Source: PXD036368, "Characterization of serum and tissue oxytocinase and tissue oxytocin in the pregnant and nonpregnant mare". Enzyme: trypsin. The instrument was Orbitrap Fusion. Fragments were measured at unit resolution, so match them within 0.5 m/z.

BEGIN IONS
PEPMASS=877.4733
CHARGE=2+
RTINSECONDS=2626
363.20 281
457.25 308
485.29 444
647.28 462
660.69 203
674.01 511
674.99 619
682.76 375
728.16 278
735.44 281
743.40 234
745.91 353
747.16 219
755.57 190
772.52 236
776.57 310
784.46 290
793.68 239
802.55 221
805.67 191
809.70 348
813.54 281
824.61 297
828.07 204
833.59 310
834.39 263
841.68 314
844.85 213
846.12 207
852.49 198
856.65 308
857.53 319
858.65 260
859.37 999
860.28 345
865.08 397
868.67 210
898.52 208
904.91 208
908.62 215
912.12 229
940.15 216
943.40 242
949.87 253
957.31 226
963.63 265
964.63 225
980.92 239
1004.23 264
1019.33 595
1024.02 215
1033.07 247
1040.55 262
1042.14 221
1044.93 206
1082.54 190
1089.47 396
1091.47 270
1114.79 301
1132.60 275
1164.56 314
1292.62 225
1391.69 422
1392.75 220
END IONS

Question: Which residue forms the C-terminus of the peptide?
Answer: Lysine [K].

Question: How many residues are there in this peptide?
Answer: Residues: 16.

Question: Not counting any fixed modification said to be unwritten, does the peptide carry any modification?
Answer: No modification to report.

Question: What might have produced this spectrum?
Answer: VYFVLLGESVGQVSEK - high

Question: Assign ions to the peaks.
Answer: 363.20 -> y3 | 647.28 -> y6 | 735.44 -> b6 | 828.07 -> y15²⁺ | 833.59 -> y8 | 868.67 -> parent-H2O²⁺ | 1019.33 -> y10 | 1089.47 -> b10-H2O | 1132.60 -> y11 | 1164.56 -> b11 | 1292.62 -> b12 | 1391.69 -> b13 | 1392.75 -> b13+i

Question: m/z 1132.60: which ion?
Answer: m/z 1132.60 is due to y11, that is, the last 11 residues (LGESVGQVSEK), charge 1+.